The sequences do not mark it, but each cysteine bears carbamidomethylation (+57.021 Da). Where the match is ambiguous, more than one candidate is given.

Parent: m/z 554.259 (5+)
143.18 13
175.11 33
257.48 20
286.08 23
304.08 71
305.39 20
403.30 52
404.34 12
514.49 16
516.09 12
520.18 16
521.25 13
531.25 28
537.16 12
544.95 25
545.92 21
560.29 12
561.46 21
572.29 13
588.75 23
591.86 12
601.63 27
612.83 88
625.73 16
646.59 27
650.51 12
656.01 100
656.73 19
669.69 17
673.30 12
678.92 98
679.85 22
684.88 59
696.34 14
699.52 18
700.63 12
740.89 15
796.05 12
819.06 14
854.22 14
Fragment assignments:
175.11	y1+ +R
304.08	y2+ +E
403.30	y3+ +V
531.25	y4+ +Q
143.18	b2+ +AA
561.46	b10++
699.52	b12++ +FE
854.22	b15++ +THA
612.83	b16+++ +E
656.01	b17+++ +E
684.88	b18+++ +S
286.08	y2-H2O+
404.34	y3+ iso1
Candidates: {"AAEHDELRQAFETHAEESANQVER": "99%"}
Calculated mass: 2766.2594 Da | Backbone bonds with an ion: 11 of 23 | Residues whose order the peaks leave open: E3-A10, F11-E12, T13-A15, A19-N20

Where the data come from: The material is from Methylorubrum extorquens PA1. Conditions of this sample: strain: PA1; material: bacterial cells; setting: in planta (Arabidopsis thaliana phyllosphere). Peptides were generated by digestion with trypsin. MS2 spectra: HCD, acquired on Orbitrap Fusion. Expect fragment mass errors of up to 0.5 m/z.